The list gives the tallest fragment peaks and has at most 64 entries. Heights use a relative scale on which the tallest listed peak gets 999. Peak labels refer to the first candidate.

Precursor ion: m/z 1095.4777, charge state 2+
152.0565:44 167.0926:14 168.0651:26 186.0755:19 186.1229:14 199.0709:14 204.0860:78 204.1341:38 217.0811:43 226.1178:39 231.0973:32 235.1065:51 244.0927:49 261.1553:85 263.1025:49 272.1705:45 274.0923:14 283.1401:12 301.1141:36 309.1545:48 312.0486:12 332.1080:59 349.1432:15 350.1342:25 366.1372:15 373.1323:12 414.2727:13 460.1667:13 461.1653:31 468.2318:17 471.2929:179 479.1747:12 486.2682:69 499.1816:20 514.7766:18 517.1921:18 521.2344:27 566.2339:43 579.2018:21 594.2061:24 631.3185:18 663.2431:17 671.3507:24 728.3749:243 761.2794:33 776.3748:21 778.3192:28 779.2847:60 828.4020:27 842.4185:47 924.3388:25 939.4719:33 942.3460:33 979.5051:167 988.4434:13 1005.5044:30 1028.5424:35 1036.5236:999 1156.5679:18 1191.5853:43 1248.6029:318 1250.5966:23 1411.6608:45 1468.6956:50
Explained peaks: -
Peptide candidates: no reliable match

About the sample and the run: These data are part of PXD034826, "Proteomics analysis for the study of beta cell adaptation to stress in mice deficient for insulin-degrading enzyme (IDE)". This sample is of Mus musculus origin. Conditions of this sample: strain: NOD; material: pancreatic islets. Proteins were subjected to digestion with trypsin. Source instrument: timsTOF. Fragment peaks have been charge-reduced to 1+ wherever their charge could be determined.